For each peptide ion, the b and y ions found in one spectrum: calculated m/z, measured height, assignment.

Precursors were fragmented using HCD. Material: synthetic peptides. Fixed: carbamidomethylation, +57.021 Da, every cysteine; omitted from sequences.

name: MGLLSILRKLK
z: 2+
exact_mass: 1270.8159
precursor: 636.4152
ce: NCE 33
# mz	abundance	Annotation
147.113	20	y1
189.069	33	b2
260.197	15	y2
302.153	56	b3
388.292	3	y3
415.237	3	b4
429.300	5	y7 2+
485.842	15	y8 2+
502.269	3	b5
542.384	9	y9 2+
544.393	9	y4
563.362	17	b10 2+
570.895	15	y10 2+
657.477	25	y5
770.561	24	y6
857.593	100	y7
884.539	5	b8
970.677	49	y8
1012.634	16	b9
1083.761	6	y9
1125.718	13	b10
1140.783	14	y10

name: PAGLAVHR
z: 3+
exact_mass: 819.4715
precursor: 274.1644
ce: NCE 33
# mz	abundance	Annotation
156.593	12	y2 2+
169.097	18	b2
175.119	100	y1
206.127	4	y3 2+
226.119	51	b3
241.645	5	y4 2+
312.178	57	y2
339.203	8	b4
411.246	36	y3
482.283	69	y4
595.367	5	y5
652.389	11	y6

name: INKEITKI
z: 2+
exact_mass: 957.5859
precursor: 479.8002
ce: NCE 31
# mz	abundance	Annotation
132.102	24	y1
228.134	32	b2
243.140	16	b4 2+
260.197	41	y2
361.245	26	y3
366.237	14	y6 2+
414.253	12	b7 2+
423.258	93	y7 2+
474.329	22	y4
485.272	51	b4
598.356	11	b5
603.371	45	y5
699.404	20	b6
731.466	76	y6
827.499	15	b7
845.509	100	y7

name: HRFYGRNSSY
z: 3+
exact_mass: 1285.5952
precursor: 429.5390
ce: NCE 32
# mz	abundance	Annotation
147.587	25	b2 2+
182.081	100	y1
221.121	5	b3 2+
269.113	16	y2
294.167	30	b2
302.653	6	b4 2+
409.214	27	b6 2+
441.236	7	b3
466.236	39	b7 2+
509.752	48	b8 2+
553.268	51	b9 2+
575.275	35	y9 2+
604.299	6	b4
626.289	4	y5
661.320	6	b5
683.311	18	y6
846.374	9	y7
993.442	9	y8